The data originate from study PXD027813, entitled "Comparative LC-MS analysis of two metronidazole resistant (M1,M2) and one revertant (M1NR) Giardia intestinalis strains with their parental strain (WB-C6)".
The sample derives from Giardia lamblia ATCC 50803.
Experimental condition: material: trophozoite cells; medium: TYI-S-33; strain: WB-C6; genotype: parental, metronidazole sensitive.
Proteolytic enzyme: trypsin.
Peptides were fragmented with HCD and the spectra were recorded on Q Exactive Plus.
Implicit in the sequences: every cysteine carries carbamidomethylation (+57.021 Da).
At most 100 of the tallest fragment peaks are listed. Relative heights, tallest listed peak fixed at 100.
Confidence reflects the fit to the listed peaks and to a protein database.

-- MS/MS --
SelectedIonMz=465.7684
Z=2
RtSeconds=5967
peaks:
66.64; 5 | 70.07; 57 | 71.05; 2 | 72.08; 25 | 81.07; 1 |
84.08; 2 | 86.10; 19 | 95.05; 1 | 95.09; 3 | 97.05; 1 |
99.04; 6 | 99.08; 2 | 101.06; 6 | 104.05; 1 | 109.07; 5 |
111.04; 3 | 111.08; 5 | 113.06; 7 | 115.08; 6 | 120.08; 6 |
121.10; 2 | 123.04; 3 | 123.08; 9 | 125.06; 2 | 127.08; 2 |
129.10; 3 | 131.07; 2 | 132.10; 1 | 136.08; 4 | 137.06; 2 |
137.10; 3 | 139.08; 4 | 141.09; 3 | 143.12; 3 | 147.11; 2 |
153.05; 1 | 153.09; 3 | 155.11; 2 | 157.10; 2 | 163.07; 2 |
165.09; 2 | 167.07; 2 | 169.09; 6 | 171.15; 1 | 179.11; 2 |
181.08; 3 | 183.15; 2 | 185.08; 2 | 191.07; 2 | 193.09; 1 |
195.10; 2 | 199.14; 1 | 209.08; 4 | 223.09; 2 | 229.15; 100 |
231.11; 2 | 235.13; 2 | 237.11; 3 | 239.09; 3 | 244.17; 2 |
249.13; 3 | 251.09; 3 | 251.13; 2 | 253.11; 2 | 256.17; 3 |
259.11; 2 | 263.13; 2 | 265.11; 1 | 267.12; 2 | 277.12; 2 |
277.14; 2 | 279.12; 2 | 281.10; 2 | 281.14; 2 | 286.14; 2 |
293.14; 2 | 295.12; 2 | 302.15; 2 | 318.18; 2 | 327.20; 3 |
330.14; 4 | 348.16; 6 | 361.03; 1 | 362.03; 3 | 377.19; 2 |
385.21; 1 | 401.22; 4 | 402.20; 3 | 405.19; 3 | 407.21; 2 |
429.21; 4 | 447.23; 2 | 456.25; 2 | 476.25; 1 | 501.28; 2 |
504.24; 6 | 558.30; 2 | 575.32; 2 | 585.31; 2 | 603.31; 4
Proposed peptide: EFAVVGVPL - 98%
Modified residues: none; Formula: C45H71N9O12; Monoisotopic mass: 929.5222 Da; Protein match: R-SNARE 3 (GL50803_0014469, A8BKZ4); Position in protein: 74-82; Taxon: Giardia intestinalis
Peak labels: P immonium = 70.07 | V immonium = 72.08 | L/I immonium = 86.10 | F immonium = 120.08 | int. VG-CO = 129.10 | y1 = 132.10 | int. VG = 157.10 | int. VV-CO = 171.15 | int. VV = 199.14 | y2 = 229.15 | a2 = 249.13 | int. VVG = 256.17 | b2-H2O = 259.11 | b2 = 277.12 | int. FAV = 318.18 | int. AVVG = 327.20 | b3-H2O = 330.14 | b3 = 348.16 | b4-H2O = 429.21 | a6 = 575.32 | b6-H2O = 585.31 | b6 = 603.31